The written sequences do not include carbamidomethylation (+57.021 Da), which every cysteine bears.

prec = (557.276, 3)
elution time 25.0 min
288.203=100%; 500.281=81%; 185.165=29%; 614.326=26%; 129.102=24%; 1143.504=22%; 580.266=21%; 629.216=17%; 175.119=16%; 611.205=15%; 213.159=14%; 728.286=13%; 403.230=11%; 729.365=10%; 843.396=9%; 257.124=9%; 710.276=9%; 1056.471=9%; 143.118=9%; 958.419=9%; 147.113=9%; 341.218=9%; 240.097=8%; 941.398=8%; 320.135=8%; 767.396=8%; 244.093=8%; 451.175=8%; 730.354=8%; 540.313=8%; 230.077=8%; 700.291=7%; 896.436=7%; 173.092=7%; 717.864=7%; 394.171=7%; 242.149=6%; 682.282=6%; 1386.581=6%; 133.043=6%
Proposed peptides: {"VLQQATADNDNPDIR": "99%"}
Modifications: none
Monoisotopic mass: 1668.8067 Da
Share of listed intensity explained: 58%
Cleavages seen: 10 of 14
Peaks accounted for: 173.092 int AT, 175.119 y1+, 185.165 a2+, 213.159 b2+, 230.077 int DN, 242.149 int LQ, 257.124 int QQ, 288.203 y2+, 341.218 b3+, 403.230 y3+, 500.281 y4+, 540.313 b5+, 614.326 y5+, 843.396 y7+, 941.398 y8-NH3+, 958.419 y8+
Probably co-isolated: EAHMCVLNESCEEEAYKK/4 at m/z 557.49, with 147.113 y1+, 629.216 b5+, 728.286 b6+, 767.396 y6+, 896.436 y7+, 1056.471 y8+, 1143.504 y9+, 1386.581 y11+

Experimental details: Material from Sordaria macrospora was analysed. Recorded for this sample: strain: R19027 (wild type); genotype: wild type; genome: PRJNA391581; material: mycelium; time: 7 days; medium: BMM liquid medium; method: trypsin digestion, pH 8. The protease used was trypsin.